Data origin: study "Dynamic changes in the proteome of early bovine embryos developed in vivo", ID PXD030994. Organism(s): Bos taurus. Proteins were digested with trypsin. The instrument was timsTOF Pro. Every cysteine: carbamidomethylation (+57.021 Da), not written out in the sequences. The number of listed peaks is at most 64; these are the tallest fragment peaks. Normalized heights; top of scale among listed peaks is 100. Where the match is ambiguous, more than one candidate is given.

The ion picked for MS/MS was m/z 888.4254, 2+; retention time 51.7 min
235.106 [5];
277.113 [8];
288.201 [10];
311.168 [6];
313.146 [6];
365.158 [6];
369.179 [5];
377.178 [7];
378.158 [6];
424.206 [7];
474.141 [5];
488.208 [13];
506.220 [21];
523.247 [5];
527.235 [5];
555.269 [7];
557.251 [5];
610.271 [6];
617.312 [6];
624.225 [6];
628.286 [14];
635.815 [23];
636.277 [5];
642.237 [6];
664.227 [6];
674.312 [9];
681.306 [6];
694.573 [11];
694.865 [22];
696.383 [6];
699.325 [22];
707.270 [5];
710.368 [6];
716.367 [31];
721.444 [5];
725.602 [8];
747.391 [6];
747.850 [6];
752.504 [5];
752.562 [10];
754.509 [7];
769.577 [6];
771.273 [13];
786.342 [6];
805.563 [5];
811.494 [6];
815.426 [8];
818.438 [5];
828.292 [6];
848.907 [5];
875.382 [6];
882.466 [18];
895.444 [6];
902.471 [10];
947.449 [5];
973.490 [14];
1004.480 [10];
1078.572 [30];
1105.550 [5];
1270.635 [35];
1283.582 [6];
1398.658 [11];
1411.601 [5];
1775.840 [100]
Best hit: TGAFEPAEASVNAQDLR
Match probability: 99%
PTMs: none; Theoretical neutral mass: 1774.8486 Da; Precursor mass error: -6.9 ppm; Share of listed intensity explained: 45%; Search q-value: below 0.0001; From protein: Notchless protein homolog 1 (NLE1, Q58D20); Taxon: Bos taurus; Precursor neutral mass: 1774.836 Da
Explained peaks: {"1775.84": "precursor", "1270.64": "y12", "716.37": "y6", "635.82": "y12(2+)", "699.33": "y6-NH3", "506.22": "b5", "973.49": "y9", "488.21": "b5-H2O", "288.20": "y2", "902.47": "y8", "674.31": "b7", "815.43": "y7", "555.27": "internal-PAEASV", "377.18": "b4"}
Another precursor seems to contribute: TEASPAAAPVPVAEDVPR, 2+, precursor 888.95. Ions: b6 557.25, b7 628.29, y8 882.47, b10 895.44